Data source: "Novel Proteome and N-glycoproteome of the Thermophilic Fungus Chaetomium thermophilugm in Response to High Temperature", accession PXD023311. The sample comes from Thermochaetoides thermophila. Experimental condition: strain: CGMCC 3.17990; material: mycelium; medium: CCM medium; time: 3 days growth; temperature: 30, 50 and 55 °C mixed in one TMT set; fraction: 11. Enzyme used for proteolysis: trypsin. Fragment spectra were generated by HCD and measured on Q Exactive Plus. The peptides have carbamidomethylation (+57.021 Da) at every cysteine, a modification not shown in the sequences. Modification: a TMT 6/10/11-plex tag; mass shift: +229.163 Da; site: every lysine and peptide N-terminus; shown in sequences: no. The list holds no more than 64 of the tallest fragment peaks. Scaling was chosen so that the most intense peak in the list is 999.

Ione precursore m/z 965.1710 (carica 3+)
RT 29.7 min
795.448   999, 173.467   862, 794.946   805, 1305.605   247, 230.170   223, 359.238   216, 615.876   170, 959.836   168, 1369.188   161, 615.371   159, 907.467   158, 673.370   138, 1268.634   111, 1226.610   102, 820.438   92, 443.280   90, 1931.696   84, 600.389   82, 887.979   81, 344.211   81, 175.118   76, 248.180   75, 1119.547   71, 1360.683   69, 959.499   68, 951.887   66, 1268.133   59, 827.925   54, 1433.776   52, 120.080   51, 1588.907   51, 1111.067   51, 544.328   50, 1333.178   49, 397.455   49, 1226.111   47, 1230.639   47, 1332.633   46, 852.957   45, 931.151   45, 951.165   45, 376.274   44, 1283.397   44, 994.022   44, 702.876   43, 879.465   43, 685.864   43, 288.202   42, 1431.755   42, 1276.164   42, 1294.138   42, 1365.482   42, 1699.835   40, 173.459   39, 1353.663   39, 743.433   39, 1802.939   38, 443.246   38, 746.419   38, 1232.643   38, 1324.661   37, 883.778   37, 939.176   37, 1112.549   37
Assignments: 120.080 [immonium F] | 175.118 [y1+] | 230.170 [tag ion] | 344.211 [b1+] | 359.238 [y3+] | 443.280 [b2+] | 544.328 [b3+] | 615.371 [y9++] | 615.876 [y9++ iso1] | 673.370 [b4+] | 743.433 [y7+] | 746.419 [y11++] | 794.946 [y12++] | 795.448 [y12++ iso1] | 820.438 [b5+] | 879.465 [y14-NH3++] | 887.979 [y14++] | 907.467 [b6+] | 959.499 [parent-NH3+++] | 959.836 [parent-NH3+++ iso1] | 994.022 [y16++] | 1111.067 [y18++] | 1119.547 [b8+] | 1226.111 [y20++] | 1226.610 [y20++ iso1] | 1268.133 [b19++] | 1268.634 [b19++ iso1] | 1305.605 [b10+]
Putative peptide: NVTEFSPDADPFDKEAVVDLAR
Match confidence: very high, 99%
Modifications: only the fixed ones
Theoretical neutral mass: 2892.4911 Da
Error: +0.0 ppm
Explained intensity: 63%
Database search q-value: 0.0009
Source protein: Uncharacterized protein (CTHT_0048650, G0SB26)
Residues: 309-330